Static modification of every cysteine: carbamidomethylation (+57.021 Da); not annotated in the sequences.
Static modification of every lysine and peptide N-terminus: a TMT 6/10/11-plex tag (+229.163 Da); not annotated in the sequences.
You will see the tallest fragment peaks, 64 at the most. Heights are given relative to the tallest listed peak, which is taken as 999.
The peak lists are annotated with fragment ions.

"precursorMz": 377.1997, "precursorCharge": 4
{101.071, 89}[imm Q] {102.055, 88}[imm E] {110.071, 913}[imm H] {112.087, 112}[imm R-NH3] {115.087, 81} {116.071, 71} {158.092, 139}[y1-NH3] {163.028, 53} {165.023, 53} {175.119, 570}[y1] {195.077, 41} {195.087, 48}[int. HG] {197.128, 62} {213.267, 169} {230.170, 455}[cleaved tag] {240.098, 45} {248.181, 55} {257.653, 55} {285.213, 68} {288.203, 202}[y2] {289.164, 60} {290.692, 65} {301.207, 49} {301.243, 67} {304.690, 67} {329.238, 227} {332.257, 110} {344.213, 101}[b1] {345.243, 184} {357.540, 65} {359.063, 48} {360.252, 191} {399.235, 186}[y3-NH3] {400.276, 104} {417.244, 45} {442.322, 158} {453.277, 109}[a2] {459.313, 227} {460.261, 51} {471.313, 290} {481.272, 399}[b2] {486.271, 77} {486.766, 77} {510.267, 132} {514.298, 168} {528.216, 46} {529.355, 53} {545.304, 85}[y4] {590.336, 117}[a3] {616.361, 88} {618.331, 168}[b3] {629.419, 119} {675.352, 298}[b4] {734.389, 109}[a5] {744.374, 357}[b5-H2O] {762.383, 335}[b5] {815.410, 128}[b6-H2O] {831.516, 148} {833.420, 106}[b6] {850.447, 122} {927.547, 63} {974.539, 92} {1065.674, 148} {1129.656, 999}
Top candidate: NHHGSAQEQLR
Probability: 99%
Chemical formula: C59[13C]4H101N22[15N]O20 | Bond coverage: 9 of 10 | Taxon: Homo sapiens | Order taken from the database: E8-Q9

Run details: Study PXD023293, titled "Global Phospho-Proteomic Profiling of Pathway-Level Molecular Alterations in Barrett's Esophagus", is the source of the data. Biological source: Homo sapiens. Conditions of this sample: material: esophageal biopsy; multiplexed: Barrett's esophagus, paired adjacent normal and non-Barrett's control biopsies. Digestion protease: trypsin. Tandem mass spectra were obtained on Q Exactive HF-X. Peaks come from MaxQuant's processed lists, in which most multiply charged fragments are given as 1+.